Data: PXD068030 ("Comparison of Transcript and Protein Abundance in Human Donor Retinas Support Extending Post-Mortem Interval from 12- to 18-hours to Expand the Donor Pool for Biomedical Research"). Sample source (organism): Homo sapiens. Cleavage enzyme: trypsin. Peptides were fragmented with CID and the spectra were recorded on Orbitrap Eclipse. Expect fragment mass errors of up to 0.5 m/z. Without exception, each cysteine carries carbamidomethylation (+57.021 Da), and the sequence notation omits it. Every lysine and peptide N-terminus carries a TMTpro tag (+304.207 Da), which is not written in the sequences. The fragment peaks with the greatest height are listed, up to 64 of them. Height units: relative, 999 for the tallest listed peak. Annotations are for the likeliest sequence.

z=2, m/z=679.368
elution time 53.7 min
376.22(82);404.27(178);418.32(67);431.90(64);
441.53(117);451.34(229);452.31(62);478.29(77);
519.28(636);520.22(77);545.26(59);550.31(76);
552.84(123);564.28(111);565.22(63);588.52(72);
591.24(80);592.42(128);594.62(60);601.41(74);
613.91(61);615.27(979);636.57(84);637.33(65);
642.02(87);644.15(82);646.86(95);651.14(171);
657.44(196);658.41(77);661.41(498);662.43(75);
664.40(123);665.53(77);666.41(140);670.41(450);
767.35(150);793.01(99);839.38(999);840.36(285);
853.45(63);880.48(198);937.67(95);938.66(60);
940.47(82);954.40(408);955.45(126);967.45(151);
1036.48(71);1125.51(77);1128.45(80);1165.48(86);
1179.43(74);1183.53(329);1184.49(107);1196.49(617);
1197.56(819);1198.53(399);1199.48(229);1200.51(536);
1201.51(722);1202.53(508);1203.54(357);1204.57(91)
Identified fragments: 839.38 y(7); 519.28 b(2); 670.41 p-H2O^2; 954.40 y(8); 1183.53 b(8); 840.36 y(7) M+1; 880.48 b(5); 404.27 b(1); 967.45 b(6); 767.35 b(4); 666.41 b(3); 955.45 y(8) M+1; 1184.49 b(8) M+1; 1165.48 b(8)-H2O; 376.22 a(1); 591.24 y(5); 520.22 b(2) M+1; 1036.48 b(7)-H2O
ID: VDFTLSSER 99%
Modifications: only the fixed ones
Explained intensity: 34%
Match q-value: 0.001
Measured neutral mass: 1356.721 Da